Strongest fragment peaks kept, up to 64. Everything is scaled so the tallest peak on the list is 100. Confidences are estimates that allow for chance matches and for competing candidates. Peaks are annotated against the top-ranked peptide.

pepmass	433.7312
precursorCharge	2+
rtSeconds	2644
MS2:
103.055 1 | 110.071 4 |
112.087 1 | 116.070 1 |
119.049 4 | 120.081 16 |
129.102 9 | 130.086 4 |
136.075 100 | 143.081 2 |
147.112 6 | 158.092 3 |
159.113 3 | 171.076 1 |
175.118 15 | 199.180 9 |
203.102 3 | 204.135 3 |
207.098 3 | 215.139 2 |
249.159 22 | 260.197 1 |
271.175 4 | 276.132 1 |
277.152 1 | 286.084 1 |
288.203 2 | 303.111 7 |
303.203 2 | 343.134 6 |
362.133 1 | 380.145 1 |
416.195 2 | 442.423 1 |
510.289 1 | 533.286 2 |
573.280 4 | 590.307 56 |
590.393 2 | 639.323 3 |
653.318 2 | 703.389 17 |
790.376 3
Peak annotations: 175.118 y1 +R, 288.203 y2 +L, 533.286 y4 +NM, 590.307 y5 +G, 703.389 y6 +L, 277.152 b2 +YL, 158.092 y1-NH3, 271.175 y2-NH3, 573.280 y5-NH3, 249.159 a2, 303.111 GNM internal, 416.195 LGNM internal, 112.087 R-NH3 immonium, 136.075 Y immonium
First choice: YLGNMLR
Confidence in the match: secure, 99%
PTMs: none
Formula: C38H63N11O10S
Matched intensity: 71%
Protein: ABC transmembrane type-1 domain-containing protein (HMPREF9195_01267, A0AA87NQT2)
Location: 66-72
Stretches of unproven order: N4-M5

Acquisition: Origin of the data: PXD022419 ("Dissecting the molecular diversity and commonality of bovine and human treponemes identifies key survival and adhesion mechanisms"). Experimental condition: material: cell pellet. The proteins underwent trypsin digestion. Mass spectrometer: Q Exactive.